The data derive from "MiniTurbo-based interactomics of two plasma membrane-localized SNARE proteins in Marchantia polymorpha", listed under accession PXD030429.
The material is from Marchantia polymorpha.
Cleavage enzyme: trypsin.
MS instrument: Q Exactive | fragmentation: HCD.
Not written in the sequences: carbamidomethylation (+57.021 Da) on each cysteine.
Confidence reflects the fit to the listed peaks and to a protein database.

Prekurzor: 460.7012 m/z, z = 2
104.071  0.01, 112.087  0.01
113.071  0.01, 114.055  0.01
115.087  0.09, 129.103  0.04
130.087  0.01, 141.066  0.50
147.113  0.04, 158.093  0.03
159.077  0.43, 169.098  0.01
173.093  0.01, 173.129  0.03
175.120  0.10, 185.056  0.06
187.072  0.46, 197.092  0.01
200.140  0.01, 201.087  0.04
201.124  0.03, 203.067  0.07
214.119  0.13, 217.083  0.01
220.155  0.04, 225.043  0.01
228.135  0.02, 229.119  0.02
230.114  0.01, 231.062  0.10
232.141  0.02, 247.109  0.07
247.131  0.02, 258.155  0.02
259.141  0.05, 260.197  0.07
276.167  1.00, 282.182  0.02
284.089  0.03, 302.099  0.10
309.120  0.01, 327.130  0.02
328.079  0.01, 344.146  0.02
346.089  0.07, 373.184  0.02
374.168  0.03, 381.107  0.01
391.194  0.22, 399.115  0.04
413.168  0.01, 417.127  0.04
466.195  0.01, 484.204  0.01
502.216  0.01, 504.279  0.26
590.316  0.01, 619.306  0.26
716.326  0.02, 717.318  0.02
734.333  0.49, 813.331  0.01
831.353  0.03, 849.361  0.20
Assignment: ADDDLDTR
ID confidence: almost certain, 99%
Modified residues: none | Theoretical neutral mass: 919.3883 Da | Error: -0.5 ppm | Intensity explained: 74% | Bonds covered: 7 of 7 | Observed mass: 919.388 Da | Residues the ladder does not order: none
Ion assignments:
104.071  0.01 ?, 112.087  0.01 immonium R-NH3
113.071  0.01 ?, 114.055  0.01 ?
115.087  0.09 ?, 129.103  0.04 ?
130.087  0.01 ?, 141.066  0.50 ?
147.113  0.04 ?, 158.093  0.03 y1-NH3+
159.077  0.43 a2+, 169.098  0.01 ?
173.093  0.01 ?, 173.129  0.03 ?
175.120  0.10 y1+, 185.056  0.06 ?
187.072  0.46 b2+, 197.092  0.01 ?
200.140  0.01 ?, 201.087  0.04 ?
201.124  0.03 DL-CO internal, 203.067  0.07 DD-CO internal
214.119  0.13 ?, 217.083  0.01 DT internal
220.155  0.04 ?, 225.043  0.01 ?
228.135  0.02 ?, 229.119  0.02 DL internal
230.114  0.01 ?, 231.062  0.10 DD internal
232.141  0.02 ?, 247.109  0.07 ?
247.131  0.02 ?, 258.155  0.02 y2-H2O+
259.141  0.05 y2-NH3+, 260.197  0.07 ?
276.167  1.00 y2+, 282.182  0.02 ?
284.089  0.03 b3-H2O+, 302.099  0.10 b3+
309.120  0.01 ?, 327.130  0.02 ?
328.079  0.01 ?, 344.146  0.02 DDL internal
346.089  0.07 DDD internal, 373.184  0.02 y3-H2O+
374.168  0.03 y3-NH3+, 381.107  0.01 ?
391.194  0.22 y3+, 399.115  0.04 b4-H2O+
413.168  0.01 ?, 417.127  0.04 b4+
466.195  0.01 ?, 484.204  0.01 ?
502.216  0.01 ?, 504.279  0.26 y4+
590.316  0.01 ?, 619.306  0.26 y5+
716.326  0.02 y6-H2O+, 717.318  0.02 ?
734.333  0.49 y6+, 813.331  0.01 ?
831.353  0.03 y7-H2O+, 849.361  0.20 y7+